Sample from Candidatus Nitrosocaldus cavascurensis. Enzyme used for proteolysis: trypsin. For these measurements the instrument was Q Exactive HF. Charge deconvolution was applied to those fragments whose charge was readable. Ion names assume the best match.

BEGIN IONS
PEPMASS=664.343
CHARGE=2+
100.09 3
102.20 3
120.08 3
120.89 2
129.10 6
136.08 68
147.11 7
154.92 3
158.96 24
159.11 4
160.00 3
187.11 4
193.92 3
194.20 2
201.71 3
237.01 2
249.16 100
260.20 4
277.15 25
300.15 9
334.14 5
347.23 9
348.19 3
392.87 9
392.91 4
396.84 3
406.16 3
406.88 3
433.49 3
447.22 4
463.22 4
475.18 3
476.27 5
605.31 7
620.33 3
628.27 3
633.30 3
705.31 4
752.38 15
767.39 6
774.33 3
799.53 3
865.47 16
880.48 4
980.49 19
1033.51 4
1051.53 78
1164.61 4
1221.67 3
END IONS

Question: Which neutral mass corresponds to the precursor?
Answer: Evaluating 2 × (m/z − 1.00728) gives 1326.671 Da.

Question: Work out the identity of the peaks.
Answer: 147.11 -> y1, 260.20 -> y2, 347.23 -> y3, 476.27 -> y4, 605.31 -> y5, 752.38 -> y6, 865.47 -> y7, 980.49 -> y8, 1051.53 -> y9, 1164.61 -> y10, 277.15 -> b2, 348.19 -> b3, 463.22 -> b4, 129.10 -> y1-18, 249.16 -> a2, 300.15 -> int. IAD, 406.16 -> int. FEE, 447.22 -> int. ADLF, 120.08 -> imm F, 136.08 -> imm Y

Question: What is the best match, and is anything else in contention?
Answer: YIADLFEESIK
Est. probability: 99%